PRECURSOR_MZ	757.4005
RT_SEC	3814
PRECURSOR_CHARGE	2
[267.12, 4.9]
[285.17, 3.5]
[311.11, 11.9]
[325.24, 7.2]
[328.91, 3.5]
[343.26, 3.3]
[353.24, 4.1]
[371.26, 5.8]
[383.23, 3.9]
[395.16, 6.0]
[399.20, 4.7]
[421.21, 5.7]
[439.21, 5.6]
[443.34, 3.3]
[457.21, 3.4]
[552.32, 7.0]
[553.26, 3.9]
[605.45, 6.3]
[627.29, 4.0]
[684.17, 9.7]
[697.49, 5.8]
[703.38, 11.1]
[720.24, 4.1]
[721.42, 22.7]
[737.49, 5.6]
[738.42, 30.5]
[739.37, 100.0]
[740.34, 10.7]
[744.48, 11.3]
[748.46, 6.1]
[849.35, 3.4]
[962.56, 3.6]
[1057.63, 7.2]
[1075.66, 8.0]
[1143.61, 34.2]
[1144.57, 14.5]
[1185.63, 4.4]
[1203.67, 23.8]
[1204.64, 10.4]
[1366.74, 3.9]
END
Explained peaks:
  311.11 y2 +YE
  439.21 y3 +Q
  552.32 y4 +L
  1143.61 y9
  371.26 b4
  849.35 b8
  962.56 b9 +L
  1075.66 b10 +L
  1203.67 b11 +Q
  1366.74 b12 +Y
  421.21 y3-18
  353.24 b4-18
  744.48 b7-18
  1057.63 b10-18
  1185.63 b11-18
  343.26 a4
  748.46 parent-18^2
  1144.57 y9 iso1
  1204.64 b11 iso1
Proposed sequence: LGTVPFFSLLQYE [confident, 99%]
Mods: none; Formula: C74H108N14O20; Theoretical neutral mass: 1512.7864 Da; Protein: Adenine phosphoribosyltransferase (APRT, F6RHD5); Position in protein: 172-184; Protein's organism: Equus caballus; Observed mass: 1512.786 Da

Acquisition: Sampled organism(s): Equus caballus. Proteolysis: trypsin. The spectra were recorded on Orbitrap Fusion. Fragment tolerance: 0.5 m/z.